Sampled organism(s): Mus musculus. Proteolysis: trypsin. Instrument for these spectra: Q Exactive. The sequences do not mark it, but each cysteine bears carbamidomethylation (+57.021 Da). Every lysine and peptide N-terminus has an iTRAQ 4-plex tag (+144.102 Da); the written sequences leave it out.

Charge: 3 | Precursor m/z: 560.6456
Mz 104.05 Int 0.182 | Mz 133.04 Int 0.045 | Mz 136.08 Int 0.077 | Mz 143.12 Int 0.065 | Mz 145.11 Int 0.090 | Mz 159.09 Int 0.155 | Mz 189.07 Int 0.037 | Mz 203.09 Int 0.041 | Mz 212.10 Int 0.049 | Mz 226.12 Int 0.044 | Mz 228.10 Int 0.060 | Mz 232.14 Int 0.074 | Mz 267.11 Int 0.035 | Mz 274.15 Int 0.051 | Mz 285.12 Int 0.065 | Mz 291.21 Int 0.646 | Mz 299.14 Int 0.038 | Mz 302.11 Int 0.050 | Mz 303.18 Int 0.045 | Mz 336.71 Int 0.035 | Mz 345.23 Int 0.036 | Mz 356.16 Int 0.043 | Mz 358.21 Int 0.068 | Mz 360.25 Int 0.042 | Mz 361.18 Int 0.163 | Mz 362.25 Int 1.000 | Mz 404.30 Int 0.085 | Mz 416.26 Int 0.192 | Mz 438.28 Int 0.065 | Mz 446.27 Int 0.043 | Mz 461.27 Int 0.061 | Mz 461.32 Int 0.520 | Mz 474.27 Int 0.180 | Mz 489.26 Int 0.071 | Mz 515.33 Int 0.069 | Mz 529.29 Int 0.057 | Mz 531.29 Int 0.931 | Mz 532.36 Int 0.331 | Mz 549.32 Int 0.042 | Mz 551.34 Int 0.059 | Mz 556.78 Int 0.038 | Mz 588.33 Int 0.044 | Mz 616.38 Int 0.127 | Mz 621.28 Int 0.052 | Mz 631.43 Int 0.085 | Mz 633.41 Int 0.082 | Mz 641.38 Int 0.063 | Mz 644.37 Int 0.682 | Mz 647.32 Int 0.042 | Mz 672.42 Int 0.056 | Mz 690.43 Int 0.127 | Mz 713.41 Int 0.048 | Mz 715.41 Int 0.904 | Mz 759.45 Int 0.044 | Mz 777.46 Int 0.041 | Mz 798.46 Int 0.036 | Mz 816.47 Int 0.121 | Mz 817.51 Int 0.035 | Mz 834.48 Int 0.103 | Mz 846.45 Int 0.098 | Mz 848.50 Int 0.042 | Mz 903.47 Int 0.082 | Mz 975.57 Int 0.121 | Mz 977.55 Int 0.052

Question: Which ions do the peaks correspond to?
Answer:
y1+ +K: 291.21
y2+ +A: 362.25
y3+ +V: 461.32
y4+ +A: 532.36
y5+ +T: 633.41
y6+ +G: 690.43
y7+ +S: 777.46
y8+ +G: 834.48
b1+ +S: 232.14
b2+ +E: 361.18
b3+ +I: 474.27
b4+ +G: 531.29
b5+ +I: 644.37
b6+ +A: 715.41
b7+ +M: 846.45
b8+ +G: 903.47
y2-NH3+: 345.23
y4-NH3+: 515.33
y5-NH3+: 616.38
y6-H2O+: 672.42
y6-H2O++: 336.71
y7-H2O+: 759.45
y8-H2O+: 816.47
a3+: 446.27
internal-MG: 189.07
internal-AM: 203.09
M immonium: 104.05
tag ion: 145.11

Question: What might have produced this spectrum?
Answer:
* SEIGIAMGSGTAVAK (confidence 99%)

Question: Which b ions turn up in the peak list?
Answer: b1, b2, b3, b4, b5, b6, b7 and b8.